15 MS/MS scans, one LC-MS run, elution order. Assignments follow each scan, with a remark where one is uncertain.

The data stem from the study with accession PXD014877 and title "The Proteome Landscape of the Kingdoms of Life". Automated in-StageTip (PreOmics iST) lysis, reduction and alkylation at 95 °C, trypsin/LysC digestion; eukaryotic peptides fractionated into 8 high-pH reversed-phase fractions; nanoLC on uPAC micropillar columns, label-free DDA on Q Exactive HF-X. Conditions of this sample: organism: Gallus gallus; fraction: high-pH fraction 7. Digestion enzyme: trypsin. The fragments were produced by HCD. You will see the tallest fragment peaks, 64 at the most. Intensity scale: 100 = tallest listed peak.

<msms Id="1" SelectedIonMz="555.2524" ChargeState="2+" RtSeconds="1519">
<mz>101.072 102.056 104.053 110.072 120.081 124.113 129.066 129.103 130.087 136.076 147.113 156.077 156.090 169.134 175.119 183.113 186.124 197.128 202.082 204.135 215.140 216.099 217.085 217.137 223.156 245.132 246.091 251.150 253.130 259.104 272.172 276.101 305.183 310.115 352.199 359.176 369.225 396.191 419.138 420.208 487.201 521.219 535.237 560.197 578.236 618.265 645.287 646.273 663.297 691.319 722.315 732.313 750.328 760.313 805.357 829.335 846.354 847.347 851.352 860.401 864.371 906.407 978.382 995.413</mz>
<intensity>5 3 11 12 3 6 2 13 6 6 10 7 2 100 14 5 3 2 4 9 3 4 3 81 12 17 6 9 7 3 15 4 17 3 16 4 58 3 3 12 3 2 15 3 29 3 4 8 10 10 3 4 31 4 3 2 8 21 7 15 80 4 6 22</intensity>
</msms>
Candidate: LMNSQDDTGK as its M+1 isotope (confidence 99%)
Elemental formula: C43H73N13O19S
Fragment ions: 101.072 (imm Q); 104.053 (imm M); 129.103 (y1-H2O+); 130.087 (y1-NH3+); 147.113 (y1+); 186.124 (y2-H2O+); 202.082 (int(NS)); 204.135 (y2+); 216.099 (int(SQ)); 217.085 (int(DT)); 217.137 (a2+); 245.132 (b2+); 246.091 (int(MN)); 305.183 (y3+); 359.176 (b3+); 420.208 (y4+); 535.237 (y5+); 645.287 (y6-H2O+); 646.273 (y6-NH3+); 663.297 (y6+); 732.313 (y7-H2O+); 750.328 (y7+); 846.354 (y8-H2O+); 847.347 (y8-NH3+); 864.371 (y8+); 978.382 (y9-NH3+); 995.413 (y9+)

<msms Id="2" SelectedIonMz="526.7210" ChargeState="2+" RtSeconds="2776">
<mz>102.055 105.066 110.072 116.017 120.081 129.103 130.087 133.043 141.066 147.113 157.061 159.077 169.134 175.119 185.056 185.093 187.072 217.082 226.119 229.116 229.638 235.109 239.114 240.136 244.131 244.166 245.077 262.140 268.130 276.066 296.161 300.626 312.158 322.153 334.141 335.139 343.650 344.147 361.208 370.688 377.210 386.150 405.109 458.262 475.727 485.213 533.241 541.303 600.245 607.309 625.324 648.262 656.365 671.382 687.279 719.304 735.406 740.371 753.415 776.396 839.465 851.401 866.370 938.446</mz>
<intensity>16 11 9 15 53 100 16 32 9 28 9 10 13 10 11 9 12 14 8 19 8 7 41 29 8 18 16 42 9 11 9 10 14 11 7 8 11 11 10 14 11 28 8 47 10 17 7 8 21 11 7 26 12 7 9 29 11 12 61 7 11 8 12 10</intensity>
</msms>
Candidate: ADFADEC(cam)PK (confidence 99%)
Elemental formula: C44H65N11O17S; Precursor mass error: -0.6 ppm; Peptide ends: one end was not made by the enzyme
Fragment ions: 102.055 (imm E); 120.081 (imm F); 129.103 (y1-H2O+); 130.087 (y1-NH3+); 133.043 (imm C(cam)); 147.113 (y1+); 159.077 (a2+); 187.072 (b2+); 244.166 (y2+); 334.141 (b3+); 405.109 (int(DEC(cam))); 533.241 (y4+); 648.262 (y5+); 719.304 (y6+); 866.370 (y7+)

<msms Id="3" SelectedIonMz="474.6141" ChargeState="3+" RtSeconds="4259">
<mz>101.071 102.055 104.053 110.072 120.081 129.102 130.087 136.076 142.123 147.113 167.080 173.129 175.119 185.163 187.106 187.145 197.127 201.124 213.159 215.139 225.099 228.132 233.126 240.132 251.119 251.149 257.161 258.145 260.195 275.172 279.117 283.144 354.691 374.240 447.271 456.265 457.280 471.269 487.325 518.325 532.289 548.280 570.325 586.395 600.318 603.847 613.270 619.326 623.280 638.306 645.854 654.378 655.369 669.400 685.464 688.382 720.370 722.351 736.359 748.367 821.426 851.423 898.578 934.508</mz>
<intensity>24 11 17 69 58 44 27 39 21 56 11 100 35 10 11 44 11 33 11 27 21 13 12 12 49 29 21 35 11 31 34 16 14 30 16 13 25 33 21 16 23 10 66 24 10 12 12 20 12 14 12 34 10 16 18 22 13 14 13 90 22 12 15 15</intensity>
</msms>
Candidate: ITNGHNVVVIVQK as its M+1 isotope (confidence 99%)
Elemental formula: C63H109N19O18
Fragment ions: 101.071 (imm Q); 110.072 (imm H); 129.102 (y1-H2O+); 130.087 (y1-NH3+); 147.113 (y1+); 187.145 (a2+); 197.127 (b2-H2O+); 215.139 (b2+); 257.161 (y2-H2O+); 258.145 (y2-NH3+); 275.172 (y2+); 374.240 (y3+); 487.325 (y4+); 518.325 (y9++); 586.395 (y5+); 603.847 (y11++); 645.854 (y12-NH3++); 654.378 (y12++); 685.464 (y6+); 898.578 (y8+); 934.508 (b9+)

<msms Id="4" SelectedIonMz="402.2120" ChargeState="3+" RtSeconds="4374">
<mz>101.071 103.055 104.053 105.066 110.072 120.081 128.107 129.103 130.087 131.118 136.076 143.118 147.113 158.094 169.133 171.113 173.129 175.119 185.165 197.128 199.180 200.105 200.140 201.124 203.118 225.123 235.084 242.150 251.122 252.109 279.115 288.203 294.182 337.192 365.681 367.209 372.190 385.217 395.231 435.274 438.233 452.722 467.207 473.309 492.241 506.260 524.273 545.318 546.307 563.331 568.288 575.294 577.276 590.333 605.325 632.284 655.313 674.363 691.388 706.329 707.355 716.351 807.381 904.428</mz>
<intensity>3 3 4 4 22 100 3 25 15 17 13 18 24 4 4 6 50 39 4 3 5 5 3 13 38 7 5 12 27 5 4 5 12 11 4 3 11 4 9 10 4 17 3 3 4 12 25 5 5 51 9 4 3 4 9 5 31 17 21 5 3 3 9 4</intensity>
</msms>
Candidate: SIVPTMHYQK as its M+1 isotope (confidence 98%)
Elemental formula: C54H86N14O15S
Fragment ions: 101.071 (imm Q); 104.053 (imm M); 110.072 (imm H); 129.103 (y1-H2O+); 130.087 (y1-NH3+); 136.076 (imm Y); 147.113 (y1+); 173.129 (a2+); 201.124 (b2+); 438.233 (y3+); 452.722 (y7++); 467.207 (int(PTMH)); 575.294 (y4+); 706.329 (y5+); 807.381 (y6+); 904.428 (y7+)

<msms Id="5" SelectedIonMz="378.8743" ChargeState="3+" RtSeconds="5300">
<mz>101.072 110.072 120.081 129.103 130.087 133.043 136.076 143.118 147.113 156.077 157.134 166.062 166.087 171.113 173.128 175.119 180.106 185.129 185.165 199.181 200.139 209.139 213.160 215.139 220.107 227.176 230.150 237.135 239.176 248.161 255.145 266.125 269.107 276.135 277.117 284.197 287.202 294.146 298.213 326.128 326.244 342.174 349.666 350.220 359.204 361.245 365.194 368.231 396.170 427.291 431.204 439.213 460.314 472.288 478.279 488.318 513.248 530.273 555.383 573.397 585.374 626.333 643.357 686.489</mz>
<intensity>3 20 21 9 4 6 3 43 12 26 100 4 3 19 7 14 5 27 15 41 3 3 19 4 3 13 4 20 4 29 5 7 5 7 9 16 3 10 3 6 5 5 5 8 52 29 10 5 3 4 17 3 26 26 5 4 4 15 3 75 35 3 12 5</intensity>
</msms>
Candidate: MHGLQTVLVH (confidence 80%) or something unlisted (confidence 20%)
Fragment ions: 101.072 (imm Q); 110.072 (imm H); 156.077 (y1+); 220.107 (b4++); 237.135 (y2-H2O+); 255.145 (y2+); 269.107 (b2+); 326.128 (b3+); 350.220 (y3-H2O+); 368.231 (y3+); 439.213 (b4+)

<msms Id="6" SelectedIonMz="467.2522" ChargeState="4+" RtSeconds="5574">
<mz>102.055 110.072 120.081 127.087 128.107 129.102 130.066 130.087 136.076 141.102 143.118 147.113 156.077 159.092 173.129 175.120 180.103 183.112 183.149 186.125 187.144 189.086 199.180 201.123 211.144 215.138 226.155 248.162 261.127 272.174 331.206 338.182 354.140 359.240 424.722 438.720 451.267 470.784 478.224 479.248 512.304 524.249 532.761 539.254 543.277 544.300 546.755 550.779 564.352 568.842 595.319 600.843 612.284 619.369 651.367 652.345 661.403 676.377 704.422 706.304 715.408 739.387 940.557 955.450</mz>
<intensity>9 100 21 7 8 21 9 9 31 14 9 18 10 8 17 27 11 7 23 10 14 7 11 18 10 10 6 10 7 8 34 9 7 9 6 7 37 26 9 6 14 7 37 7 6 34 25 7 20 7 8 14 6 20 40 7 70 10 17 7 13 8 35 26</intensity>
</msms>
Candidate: SEHK(cam)LSTDHIPILYR (confidence 65%) or something unlisted (confidence 35%)
Fragment ions: 102.055 (imm E); 110.072 (imm H); 136.076 (imm Y); 173.129 (int(LS-CO)); 175.120 (y1+); 183.112 (int(LS-H2O)); 183.149 (int(IP-CO)); 189.086 (a2+); 201.123 (int(LS)); 211.144 (int(IP)); 261.127 (b4-H2O++); 331.206 (y5++); 338.182 (y2+); 354.140 (b3+); 451.267 (y3+); 478.224 (b8++); 539.254 (b4+); 546.755 (b9++); 564.352 (y4+); 652.345 (b5+); 661.403 (y5+); 955.450 (b8+)

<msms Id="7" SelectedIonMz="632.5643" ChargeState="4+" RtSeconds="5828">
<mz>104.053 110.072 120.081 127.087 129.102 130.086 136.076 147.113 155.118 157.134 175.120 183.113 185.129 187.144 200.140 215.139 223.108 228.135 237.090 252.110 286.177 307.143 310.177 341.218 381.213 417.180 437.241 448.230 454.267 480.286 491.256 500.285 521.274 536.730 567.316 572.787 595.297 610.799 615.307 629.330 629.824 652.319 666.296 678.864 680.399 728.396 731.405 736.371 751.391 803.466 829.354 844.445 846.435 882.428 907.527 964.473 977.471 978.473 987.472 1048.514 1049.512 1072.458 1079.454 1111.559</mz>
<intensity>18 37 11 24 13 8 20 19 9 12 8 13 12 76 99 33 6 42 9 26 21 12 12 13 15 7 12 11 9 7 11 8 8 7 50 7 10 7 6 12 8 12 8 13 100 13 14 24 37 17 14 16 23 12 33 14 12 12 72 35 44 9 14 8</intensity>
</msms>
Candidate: DIRPGAPHHYLVVPVEHMGN(deam)C(cam)K (confidence 75%) or something unlisted (confidence 25%)
Fragment ions: 104.053 (imm M); 110.072 (imm H); 129.102 (y1-H2O+); 130.086 (y1-NH3+); 136.076 (imm Y); 147.113 (y1+); 307.143 (y2+); 491.256 (b9++); 536.730 (y9++); 572.787 (b10++); 629.330 (b11++); 678.864 (b12++); 728.396 (b13++); 844.445 (b8+); 964.473 (b9-NH3+); 1072.458 (y9+)

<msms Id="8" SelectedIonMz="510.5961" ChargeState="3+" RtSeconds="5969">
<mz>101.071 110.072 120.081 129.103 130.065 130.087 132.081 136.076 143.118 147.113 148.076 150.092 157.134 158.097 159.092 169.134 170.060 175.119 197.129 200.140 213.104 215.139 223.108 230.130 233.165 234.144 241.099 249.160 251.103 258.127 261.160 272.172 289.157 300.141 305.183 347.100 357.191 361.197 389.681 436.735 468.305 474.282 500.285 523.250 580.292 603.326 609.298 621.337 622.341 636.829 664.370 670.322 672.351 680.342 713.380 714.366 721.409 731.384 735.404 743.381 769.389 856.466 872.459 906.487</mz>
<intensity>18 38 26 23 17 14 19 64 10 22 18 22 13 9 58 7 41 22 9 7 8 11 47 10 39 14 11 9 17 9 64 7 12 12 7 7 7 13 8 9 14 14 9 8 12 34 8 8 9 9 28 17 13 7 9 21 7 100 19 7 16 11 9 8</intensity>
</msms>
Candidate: WAIDATHAPVYASK (confidence 99%)
Elemental formula: C71H104N18O20; Precursor mass error: -0.6 ppm; Peptide ends: one end was not made by the enzyme
Fragment ions: 110.072 (imm H); 129.103 (y1-H2O+); 130.087 (y1-NH3+); 136.076 (imm Y); 147.113 (y1+); 159.092 (imm W); 230.130 (a2+); 234.144 (y2+); 258.127 (b2+); 305.183 (y3+); 436.735 (y8++); 580.292 (y11++); 636.829 (y12++); 664.370 (y6+); 672.351 (y13++); 735.404 (y7+); 872.459 (y8+)

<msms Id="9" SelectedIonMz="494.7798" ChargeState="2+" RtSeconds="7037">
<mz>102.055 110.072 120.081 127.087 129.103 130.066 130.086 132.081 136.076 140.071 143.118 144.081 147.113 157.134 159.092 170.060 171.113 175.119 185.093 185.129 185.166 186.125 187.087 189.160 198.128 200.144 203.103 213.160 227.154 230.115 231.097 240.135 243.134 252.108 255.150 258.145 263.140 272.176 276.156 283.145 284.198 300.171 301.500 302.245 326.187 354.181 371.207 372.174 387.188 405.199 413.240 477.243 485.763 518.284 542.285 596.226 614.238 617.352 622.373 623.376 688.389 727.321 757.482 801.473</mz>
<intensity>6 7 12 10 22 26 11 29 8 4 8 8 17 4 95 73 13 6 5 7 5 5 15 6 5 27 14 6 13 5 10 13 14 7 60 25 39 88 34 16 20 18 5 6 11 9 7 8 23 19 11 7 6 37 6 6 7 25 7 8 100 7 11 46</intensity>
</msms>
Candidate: WLAVLEEK as its M+1 isotope (confidence 99%)
Elemental formula: C47H74N10O13
Fragment ions: 102.055 (imm E); 129.103 (y1-H2O+); 130.086 (y1-NH3+); 143.118 (int(AV-CO)); 147.113 (y1+); 157.134 (int(LA-CO)); 159.092 (imm W); 171.113 (int(AV)); 185.129 (int(LA)); 185.166 (int(VL-CO)); 213.160 (int(VL)); 243.134 (int(LE)); 258.145 (y2-H2O+); 272.176 (a2+); 276.156 (y2+); 284.198 (int(LAV)); 300.171 (b2+); 371.207 (b3+); 387.188 (y3-H2O+); 405.199 (y3+); 413.240 (int(AVLE)); 485.763 (prec-NH3++); 518.284 (y4+); 617.352 (y5+); 688.389 (y6+); 801.473 (y7+)

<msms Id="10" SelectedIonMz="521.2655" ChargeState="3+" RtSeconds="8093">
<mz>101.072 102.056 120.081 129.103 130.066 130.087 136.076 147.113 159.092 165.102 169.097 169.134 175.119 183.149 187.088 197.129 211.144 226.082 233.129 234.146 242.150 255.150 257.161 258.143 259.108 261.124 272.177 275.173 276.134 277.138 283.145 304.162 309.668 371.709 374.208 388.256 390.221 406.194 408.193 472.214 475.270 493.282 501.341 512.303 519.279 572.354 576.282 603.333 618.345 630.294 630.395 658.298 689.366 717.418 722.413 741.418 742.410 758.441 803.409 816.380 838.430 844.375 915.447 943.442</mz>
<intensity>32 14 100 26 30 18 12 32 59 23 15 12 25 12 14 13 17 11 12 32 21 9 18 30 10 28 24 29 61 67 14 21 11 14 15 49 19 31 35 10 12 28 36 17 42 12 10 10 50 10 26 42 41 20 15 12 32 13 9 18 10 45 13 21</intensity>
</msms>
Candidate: REEGWWVVIGDSK as its M+1 isotope (confidence 99%)
Elemental formula: C71H105N19O21
Fragment ions: 102.056 (imm E); 129.103 (y1-H2O+); 130.087 (y1-NH3+); 147.113 (y1+); 159.092 (imm W); 234.146 (y2+); 406.194 (y4+); 472.214 (b4+); 519.279 (y5+); 618.345 (y6+); 658.298 (b5+); 717.418 (y7+); 816.380 (a6+); 844.375 (b6+); 915.447 (a7+); 943.442 (b7+)

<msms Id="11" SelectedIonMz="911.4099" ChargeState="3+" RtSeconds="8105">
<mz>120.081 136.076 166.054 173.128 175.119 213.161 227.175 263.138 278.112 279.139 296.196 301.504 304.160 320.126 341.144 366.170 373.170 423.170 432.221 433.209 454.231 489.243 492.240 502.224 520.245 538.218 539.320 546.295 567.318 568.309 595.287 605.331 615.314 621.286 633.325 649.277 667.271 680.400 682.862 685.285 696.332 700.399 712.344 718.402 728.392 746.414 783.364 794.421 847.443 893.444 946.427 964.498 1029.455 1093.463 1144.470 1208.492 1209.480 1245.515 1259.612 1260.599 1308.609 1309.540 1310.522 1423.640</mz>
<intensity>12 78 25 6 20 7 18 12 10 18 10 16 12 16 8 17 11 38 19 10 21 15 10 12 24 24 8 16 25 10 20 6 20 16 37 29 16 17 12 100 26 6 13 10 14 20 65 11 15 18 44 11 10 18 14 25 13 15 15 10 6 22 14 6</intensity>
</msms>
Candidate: LPQDIINTSYNYTDM(ox)YSTYQER as its M+1 isotope (confidence 60%) or LPQDIINTSYN(deam)YTDM(ox)YSTYQER (confidence 30%) or LPQDIIN(deam)TSYNYTDM(ox)YSTYQER (confidence 10%)
The 1 Da shift has two readings: isotope or deamidation.
Fragment ions, taking the likeliest candidate: 136.076 (imm Y); 175.119 (y1+); 304.160 (y2+); 341.144 (int(PQD)); 432.221 (y3+); 454.231 (b4+); 539.320 (a5+); 567.318 (b5+); 595.287 (y4+); 680.400 (b6+); 696.332 (y5+); 783.364 (y6+); 946.427 (y7+); 1093.463 (y8+); 1208.492 (y9+); 1309.540 (y10+)

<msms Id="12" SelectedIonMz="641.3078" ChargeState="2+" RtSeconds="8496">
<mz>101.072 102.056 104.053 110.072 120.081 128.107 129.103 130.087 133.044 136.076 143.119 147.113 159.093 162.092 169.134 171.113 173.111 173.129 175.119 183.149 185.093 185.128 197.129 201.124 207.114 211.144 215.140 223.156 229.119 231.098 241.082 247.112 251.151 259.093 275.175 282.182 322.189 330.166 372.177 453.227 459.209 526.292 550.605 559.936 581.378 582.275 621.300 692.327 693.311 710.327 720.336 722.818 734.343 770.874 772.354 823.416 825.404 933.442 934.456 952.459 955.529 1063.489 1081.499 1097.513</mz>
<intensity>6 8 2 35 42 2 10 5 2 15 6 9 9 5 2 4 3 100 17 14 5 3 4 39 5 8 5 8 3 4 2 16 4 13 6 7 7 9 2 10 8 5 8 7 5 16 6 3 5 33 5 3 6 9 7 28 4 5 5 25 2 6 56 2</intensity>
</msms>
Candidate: SIEEIQQ(deam)MFR (confidence 98%)
Elemental formula: C55H88N14O19S; Precursor mass error: -4.7 ppm
Fragment ions: 101.072 (imm Q); 102.056 (imm E); 104.053 (imm M); 120.081 (imm F); 173.129 (a2+); 175.119 (y1+); 201.124 (b2+); 231.098 (int(EE-CO)); 241.082 (int(EE-H2O)); 259.093 (int(EE)); 322.189 (y2+); 330.166 (b3+); 372.177 (int(IEE)); 453.227 (y3+); 459.209 (b4+); 582.275 (y4+); 693.311 (y5-NH3+); 710.327 (y5+); 823.416 (y6+); 934.456 (y7-H2O+); 952.459 (y7+); 1063.489 (y8-H2O+); 1081.499 (y8+)

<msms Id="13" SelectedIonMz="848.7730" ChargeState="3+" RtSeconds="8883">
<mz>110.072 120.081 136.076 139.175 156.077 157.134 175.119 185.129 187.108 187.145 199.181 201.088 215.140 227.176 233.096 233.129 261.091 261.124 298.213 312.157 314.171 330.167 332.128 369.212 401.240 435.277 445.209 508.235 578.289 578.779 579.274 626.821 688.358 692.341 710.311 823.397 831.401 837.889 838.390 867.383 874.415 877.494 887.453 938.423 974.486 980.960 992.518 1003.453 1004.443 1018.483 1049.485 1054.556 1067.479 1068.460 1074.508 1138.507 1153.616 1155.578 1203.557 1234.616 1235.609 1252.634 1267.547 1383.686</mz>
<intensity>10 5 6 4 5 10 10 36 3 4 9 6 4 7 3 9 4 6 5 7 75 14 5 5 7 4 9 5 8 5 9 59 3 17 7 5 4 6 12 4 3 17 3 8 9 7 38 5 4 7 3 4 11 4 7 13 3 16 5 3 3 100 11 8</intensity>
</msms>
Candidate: LLETEHIAFVTESVSAQADNLQK as its M+1 isotope (confidence 55%) or something unlisted (confidence 45%)
Fragment ions: 110.072 (imm H); 120.081 (imm F); 199.181 (a2+); 227.176 (b2+); 688.358 (y6+); 887.453 (y8+); 974.486 (y9+); 1054.556 (b9+); 1153.616 (b10+)

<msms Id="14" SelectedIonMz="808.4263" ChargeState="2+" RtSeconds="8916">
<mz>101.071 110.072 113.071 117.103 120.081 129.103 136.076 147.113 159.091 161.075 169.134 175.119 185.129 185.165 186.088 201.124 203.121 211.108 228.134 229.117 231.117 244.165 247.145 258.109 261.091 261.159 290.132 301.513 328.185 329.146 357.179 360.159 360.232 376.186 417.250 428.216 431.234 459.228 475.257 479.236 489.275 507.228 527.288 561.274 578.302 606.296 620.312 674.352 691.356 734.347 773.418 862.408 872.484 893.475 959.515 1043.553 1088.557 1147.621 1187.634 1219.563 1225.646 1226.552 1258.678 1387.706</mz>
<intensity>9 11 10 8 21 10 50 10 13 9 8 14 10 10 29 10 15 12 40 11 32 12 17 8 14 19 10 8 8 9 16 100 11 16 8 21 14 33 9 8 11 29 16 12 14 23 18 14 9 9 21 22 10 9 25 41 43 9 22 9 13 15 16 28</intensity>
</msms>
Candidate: VQEAVESVVQELER as its M+1 isotope (confidence 90%)
Elemental formula: C68H115N19O26
Fragment ions: 101.071 (imm Q); 175.119 (y1+); 211.108 (b2-NH3+); 228.134 (b2+); 329.146 (int(QEA)); 357.179 (b3+); 417.250 (y3+); 428.216 (b4+); 527.288 (b5+); 674.352 (y5+); 773.418 (y6+); 872.484 (y7+); 959.515 (y8+); 1088.557 (y9+); 1187.634 (y10+); 1258.678 (y11+); 1387.706 (y12+)

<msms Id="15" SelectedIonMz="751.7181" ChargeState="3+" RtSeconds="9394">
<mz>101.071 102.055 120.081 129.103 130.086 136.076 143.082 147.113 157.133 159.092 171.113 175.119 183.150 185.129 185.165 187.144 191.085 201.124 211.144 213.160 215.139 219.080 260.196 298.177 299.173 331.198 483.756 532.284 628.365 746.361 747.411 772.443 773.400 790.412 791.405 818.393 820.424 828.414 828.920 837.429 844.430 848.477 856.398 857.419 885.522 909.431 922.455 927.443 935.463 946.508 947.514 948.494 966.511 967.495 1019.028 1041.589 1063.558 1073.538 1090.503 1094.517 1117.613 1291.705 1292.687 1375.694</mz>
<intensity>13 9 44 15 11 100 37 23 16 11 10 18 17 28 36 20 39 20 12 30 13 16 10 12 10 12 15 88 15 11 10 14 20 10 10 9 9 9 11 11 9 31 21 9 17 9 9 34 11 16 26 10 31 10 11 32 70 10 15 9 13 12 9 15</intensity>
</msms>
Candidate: APAALSSEEAYVPPQLFYNGK as its M+1 isotope (confidence 85%) or something unlisted (confidence 15%)
Elemental formula: C104H154N24O32
Fragment ions: 101.071 (imm Q); 102.055 (imm E); 120.081 (imm F); 129.103 (y1-H2O+); 130.086 (y1-NH3+); 136.076 (imm Y); 147.113 (y1+); 483.756 (y8++); 532.284 (y9++); 828.414 (a9+); 856.398 (b9+); 909.431 (b10-H2O+); 927.443 (b10+); 966.511 (y8+); 1063.558 (y9+); 1090.503 (b11+)